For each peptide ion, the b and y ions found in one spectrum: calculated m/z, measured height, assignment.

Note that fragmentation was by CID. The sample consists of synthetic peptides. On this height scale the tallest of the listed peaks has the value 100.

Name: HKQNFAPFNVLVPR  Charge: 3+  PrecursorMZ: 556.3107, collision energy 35
175.1190 6 y1
186.1237 1 y3^2
197.6135 1 b3^2
242.6657 1 y4^2
266.1612 2 b2
272.1717 16 y2
292.2000 2 y5^2
328.1692 2 b5^2
349.2214 20 y6^2
363.6877 25 b6^2
371.2401 27 y3
394.2197 3 b3
412.2141 10 b7^2
422.7556 1 y7^2
471.2820 100 y8^2
484.3242 76 y4
485.7483 34 b8^2
506.8005 19 y9^2
508.2627 5 b4
542.7698 22 b9^2
580.3348 2 y10^2
583.3926 42 y5
592.3040 47 b10^2
637.3562 4 y11^2
648.8460 26 b11^2
655.3311 6 b5
697.4355 26 y6
698.3802 26 b12^2
701.3855 2 y12^2
726.3682 56 b6
746.9066 3 b13^2
765.4330 3 y13^2
823.4210 1 b7
844.5040 9 y7
941.5567 53 y8
970.4894 3 b8
1012.5938 2 y9

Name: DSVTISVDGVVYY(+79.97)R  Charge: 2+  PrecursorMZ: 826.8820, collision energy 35
302.1347 1 b3
403.1823 5 b4
418.1486 6 y2
476.2022 2 y7^2
516.2664 6 b5
525.7365 3 y8^2
569.2524 2 y9^2
581.2119 16 y3
603.2985 2 b6
625.7945 5 y10^2
676.3183 10 y11^2
680.2803 26 y4
702.3668 5 b7
725.8525 10 y12^2
769.3685 12 y13^2
779.3488 13 y5
817.3938 100 b8
836.3702 13 y6
874.4153 7 b9
951.3972 20 y7
973.4836 11 b10
1050.4656 11 y8
1072.5521 6 b11
1137.4976 37 y9
1235.6154 3 b12
1250.5817 8 y10
1351.6294 5 y11
1478.6450 4 b13

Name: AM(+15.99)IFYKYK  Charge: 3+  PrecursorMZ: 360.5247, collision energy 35
155.5917 3 y2^2
219.6392 9 y3^2
374.7050 14 y5^2
431.2471 100 y6^2
438.2711 4 y3
479.2323 3 b4
504.7648 73 y7^2
601.3344 15 y4
748.4028 6 y5

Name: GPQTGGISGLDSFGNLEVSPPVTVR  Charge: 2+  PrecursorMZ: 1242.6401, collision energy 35
375.2350 4 y3
498.2307 2 b6
571.3562 6 y5
611.3148 3 b7
668.4090 100 y6
698.3468 3 b8
755.4410 82 y7
854.5094 33 y8
868.4523 5 b10
937.4863 2 y18^2
983.5520 52 y9
1070.5112 4 b12
1096.6361 17 y10
1101.5737 5 y22^2
1165.6030 3 y23^2
1210.6790 11 y11
1214.1294 4 y24^2
1217.5797 6 b13
1267.7004 35 y12
1274.6012 1 b14
1388.6440 5 b15
1414.7689 14 y13
1501.8009 43 y14
1616.8279 25 y15
1630.7708 7 b17
1729.9119 22 y16
1786.9333 17 y17
1816.8712 22 b19
1873.9655 26 y18
1913.9240 1 b20
1987.0494 2 y19

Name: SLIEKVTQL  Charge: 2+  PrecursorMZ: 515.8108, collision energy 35
201.1234 41 b2
260.1605 13 y2
314.2074 20 b3
361.2082 17 y3
415.7527 70 y7^2
443.2500 15 b4
450.2635 74 b8^2
460.2766 10 y4
472.2948 3 y8^2
571.3450 11 b5
588.3715 20 y5
670.4134 21 b6
717.4141 66 y6
771.4611 37 b7
830.4982 100 y7
899.5197 32 b8

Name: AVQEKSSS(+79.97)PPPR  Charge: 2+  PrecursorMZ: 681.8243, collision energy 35
272.1717 2 y2
299.1714 2 b3
369.2245 2 y3
428.2140 7 b4
466.2773 68 y4
468.2209 1 y8^2
556.3090 3 b5
596.7715 4 y10^2
633.2756 100 y5
643.3409 3 b6
646.3057 5 y11^2
720.3076 2 y6
807.3397 9 y7
897.3713 1 b8
935.4346 3 y8
1064.4772 2 y9

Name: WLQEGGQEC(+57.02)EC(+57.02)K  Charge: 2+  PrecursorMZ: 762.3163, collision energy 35
300.1707 12 b2
307.1435 13 y2
427.1626 2 y6^2
428.2292 16 b3
436.1860 7 y3
455.6733 1 y7^2
484.1840 5 y8^2
557.2719 17 b4
596.2167 38 y4
612.7346 65 y10^2
614.2933 7 b5
669.2767 17 y11^2
671.3148 5 b6
725.2593 28 y5
799.3734 8 b7
853.3179 11 y6
910.3394 39 y7
928.4159 12 b8
967.3608 100 y8
1088.4465 6 b9
1096.4034 84 y9
1217.4891 12 b10
1224.4619 50 y10
1337.5460 4 y11
1377.5198 8 b11

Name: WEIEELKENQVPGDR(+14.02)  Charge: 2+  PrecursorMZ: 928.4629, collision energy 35
316.1292 7 b2
361.1830 3 y3
429.2133 4 b3
458.2358 100 y4
464.7424 1 b7^2
557.3042 24 y5
558.2559 8 b4
585.3173 3 y10^2
649.8386 3 y11^2
685.3628 11 y6
687.2985 13 b5
699.8486 2 b11^2
714.3599 9 y12^2
748.3750 2 b12^2
770.9019 23 y13^2
799.4057 47 y7
800.3825 24 b6
835.4232 5 y14^2
1056.5432 52 y9
1057.5200 23 b8
1169.6273 29 y10
1171.5630 9 b9
1298.6699 19 y11
1299.6216 18 b10
1398.6899 87 b11
1427.7125 9 y12
1495.7427 1 b12
1540.7965 3 y13
1552.7642 1 b13
1667.7911 17 b14

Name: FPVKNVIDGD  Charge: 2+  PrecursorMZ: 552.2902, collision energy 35
191.0663 2 y2
245.1284 11 b2
306.0932 12 y3
344.1969 12 b3
419.1772 11 y4
430.2296 8 y8^2
457.2607 33 b8^2
472.2918 19 b4
478.7560 100 y9^2
485.7715 25 b9^2
518.2457 7 y5
586.3348 2 b5
632.2886 6 y6
685.4032 24 b6
760.3835 23 y7
798.4872 35 b7
859.4520 33 y8
913.5142 8 b8
956.5048 10 y9
970.5356 1 b9

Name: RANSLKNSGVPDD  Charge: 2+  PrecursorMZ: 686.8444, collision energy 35
249.0717 2 y2
342.1884 2 b3
346.1245 46 y3
429.2205 5 b4
436.2408 1 b8^2
445.1929 2 y4
514.2858 7 b10^2
516.2538 1 y10^2
542.3045 6 b5
562.8122 5 b11^2
573.2753 1 y11^2
608.7938 5 y12^2
620.3256 41 b12^2
670.3995 22 b6
784.4424 4 b7
831.3843 3 y8
871.4744 5 b8
928.4959 4 b9
1027.5643 100 b10

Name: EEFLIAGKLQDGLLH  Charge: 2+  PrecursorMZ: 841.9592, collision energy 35
259.0925 4 b2
269.1608 7 y2
382.2449 3 y3
398.2216 1 y7^2
406.1609 14 b3
439.2664 26 y4
490.7798 6 y9^2
501.2870 12 b9^2
519.2449 15 b4
526.2984 4 y10^2
554.2933 9 y5
565.3162 1 b10^2
582.8404 6 y11^2
632.3290 9 b5
639.3824 9 y12^2
651.3405 2 b12^2
682.3519 7 y6
703.3661 10 b6
707.8824 3 b13^2
712.9166 23 y13^2
760.3876 5 b7
764.4245 1 b14^2
777.4379 9 y14^2
795.4359 36 y7
888.4825 9 b8
923.5309 12 y8
980.5524 68 y9
1001.5666 10 b9
1051.5895 100 y10
1129.6252 8 b10
1164.6736 32 y11
1244.6521 33 b11
1277.7576 4 y12
1301.6736 10 b12
1414.7577 12 b13
1424.8260 2 y13
1527.8417 33 b14